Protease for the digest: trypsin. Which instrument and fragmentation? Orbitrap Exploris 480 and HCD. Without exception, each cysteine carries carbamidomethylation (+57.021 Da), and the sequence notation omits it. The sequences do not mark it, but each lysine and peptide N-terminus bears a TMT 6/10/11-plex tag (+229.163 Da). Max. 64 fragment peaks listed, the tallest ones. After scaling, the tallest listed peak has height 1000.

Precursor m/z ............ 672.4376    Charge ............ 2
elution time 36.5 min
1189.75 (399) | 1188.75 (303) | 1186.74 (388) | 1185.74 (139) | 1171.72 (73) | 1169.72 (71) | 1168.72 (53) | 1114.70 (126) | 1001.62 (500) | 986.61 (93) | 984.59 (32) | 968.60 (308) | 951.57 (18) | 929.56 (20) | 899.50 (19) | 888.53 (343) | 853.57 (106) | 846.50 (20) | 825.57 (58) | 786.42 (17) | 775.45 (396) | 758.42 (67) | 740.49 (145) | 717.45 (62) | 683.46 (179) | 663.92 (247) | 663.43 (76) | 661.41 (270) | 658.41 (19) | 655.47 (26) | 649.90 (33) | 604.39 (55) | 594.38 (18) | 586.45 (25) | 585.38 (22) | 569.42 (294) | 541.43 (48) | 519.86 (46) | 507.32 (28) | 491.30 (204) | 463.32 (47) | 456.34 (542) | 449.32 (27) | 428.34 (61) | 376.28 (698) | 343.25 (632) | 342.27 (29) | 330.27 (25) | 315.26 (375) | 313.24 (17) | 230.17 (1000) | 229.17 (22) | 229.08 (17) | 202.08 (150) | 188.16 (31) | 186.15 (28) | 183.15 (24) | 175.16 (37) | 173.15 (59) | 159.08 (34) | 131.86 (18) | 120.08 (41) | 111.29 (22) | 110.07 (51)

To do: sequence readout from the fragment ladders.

Precursor (2+) at m/z 672.4376: neutral mass 1342.861 Da.

y series, reading in from the C-terminus, initial value water plus a proton (19.018):
y1 376.28: +357.26 = K(+229.16)
y2 491.30: +115.02 = D
y3 604.39: +113.09 = L/I
y4 661.41: +57.02 = G
y5 775.45: +114.04 = N
y6 888.53: +113.08 = L/I
y7 1001.62: +113.09 = L/I
From: last y ion; to: whole peptide (MH+); difference: 342.25 = L/I with the terminal +229.16

For the b series, read from the N-terminus and start from a proton (1.007):
b1 343.25: +342.24 = L/I with the terminal +229.16
b2 456.34: +113.09 = L/I
b3 569.42: +113.08 = L/I
b4 683.46: +114.04 = N
b5 740.49: +57.03 = G
b6 853.57: +113.08 = L/I
b7 968.60: +115.03 = D
Gap between the last b ion and the whole peptide (MH+, less water): 357.26 = K(+229.16)

The match is ILLNGIDK (calculated mass 1342.859 Da). The steps do not tell L from I, so the letters chosen there are not shown by the ladders.

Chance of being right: 0.90
Alternative assignments: LLLNGIDK (confidence 0.10)
Annotation (first sequence): [(230.17, "cleaved tag"), (315.26, "a1"), (343.25, "b1"), (376.28, "y1"), (428.34, "a2"), (456.34, "b2"), (491.30, "y2"), (541.43, "a3"), (569.42, "b3"), (604.39, "y3"), (655.47, "a4"), (661.41, "y4"), (663.43, "parent-H2O(2+)"), (663.92, "parent-NH3(2+)"), (683.46, "b4"), (740.49, "b5"), (758.42, "y5-NH3"), (775.45, "y5"), (825.57, "a6"), (853.57, "b6"), (888.53, "y6"), (951.57, "b7-NH3"), (968.60, "b7"), (984.59, "y7-NH3"), (1001.62, "y7")]